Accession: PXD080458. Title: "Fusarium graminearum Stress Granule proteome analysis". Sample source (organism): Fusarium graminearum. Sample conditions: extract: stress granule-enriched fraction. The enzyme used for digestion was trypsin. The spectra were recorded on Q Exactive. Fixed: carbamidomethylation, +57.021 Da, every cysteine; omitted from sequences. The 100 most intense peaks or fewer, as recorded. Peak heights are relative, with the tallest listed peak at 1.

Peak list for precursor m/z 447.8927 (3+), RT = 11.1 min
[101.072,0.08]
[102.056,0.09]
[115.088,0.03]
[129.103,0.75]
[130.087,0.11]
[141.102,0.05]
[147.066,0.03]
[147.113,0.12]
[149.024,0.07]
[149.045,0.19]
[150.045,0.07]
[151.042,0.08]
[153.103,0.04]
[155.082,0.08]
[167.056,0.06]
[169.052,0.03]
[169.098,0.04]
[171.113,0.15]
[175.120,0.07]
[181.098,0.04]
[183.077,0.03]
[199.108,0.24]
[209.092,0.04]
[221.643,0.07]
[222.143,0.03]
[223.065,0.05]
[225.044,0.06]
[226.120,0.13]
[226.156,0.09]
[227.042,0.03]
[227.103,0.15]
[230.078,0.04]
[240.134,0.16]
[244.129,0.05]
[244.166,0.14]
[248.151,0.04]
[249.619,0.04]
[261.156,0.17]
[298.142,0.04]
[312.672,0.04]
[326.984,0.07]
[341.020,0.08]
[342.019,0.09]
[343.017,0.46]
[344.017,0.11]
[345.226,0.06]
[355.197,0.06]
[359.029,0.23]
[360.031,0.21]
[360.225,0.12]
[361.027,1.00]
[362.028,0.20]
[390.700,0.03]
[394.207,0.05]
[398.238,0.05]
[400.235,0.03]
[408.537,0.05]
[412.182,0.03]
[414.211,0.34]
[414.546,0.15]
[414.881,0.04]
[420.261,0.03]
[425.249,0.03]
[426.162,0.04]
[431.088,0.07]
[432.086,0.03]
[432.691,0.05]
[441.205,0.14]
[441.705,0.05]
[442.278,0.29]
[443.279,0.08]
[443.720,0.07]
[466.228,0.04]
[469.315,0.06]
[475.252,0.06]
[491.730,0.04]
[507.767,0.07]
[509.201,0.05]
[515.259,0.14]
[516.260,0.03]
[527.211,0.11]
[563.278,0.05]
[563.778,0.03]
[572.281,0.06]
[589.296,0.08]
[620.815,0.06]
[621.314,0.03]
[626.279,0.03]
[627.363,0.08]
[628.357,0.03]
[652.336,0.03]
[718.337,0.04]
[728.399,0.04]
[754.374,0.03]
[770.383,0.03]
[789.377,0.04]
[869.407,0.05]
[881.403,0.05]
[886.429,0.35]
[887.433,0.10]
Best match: TPEKPAENDVNK
Probability correct: 99%
Not ruled out: n/a
Share of listed intensity explained: 38%; Cleavages seen: 11 of 11; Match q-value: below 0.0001; Protein match: Mitochondrial import inner membrane translocase subunit TIM50 (TIM50, Q4I099); Residues: 73-84; Species: Gibberella zeae; Precursor neutral mass: 1340.656 Da; Order taken from the database: none
Marked peaks: 129.10 y1-H2O, 886.43 y8, 414.21 y11(3+), 199.11 b2, 261.16 y2, 171.11 a2, 414.55 y11(3+) iso1, 147.11 y1, 360.23 y3, 527.21 internal PAEND, 130.09 y1-NH3, 887.43 y8 iso1, 102.06 E immonium, 589.30 y5, 443.72 y8(2+), 507.77 y9(2+), 475.25 y4, 620.82 y11(2+), 355.20 internal PEK, 244.13 y2-NH3, 869.41 y8-NH3, 563.28 y10-H2O(2+), 181.10 b2-H2O, 789.38 y7, 414.88 y11(3+) iso2, 491.73 b9(2+), 718.34 y6, 298.14 internal PAE, 312.67 b6(2+), 626.28 internal PAENDV, 621.31 y11(2+) iso1, 563.78 y10-H2O(2+) iso1, 412.18 internal PAEN, 652.34 internal PEKPAE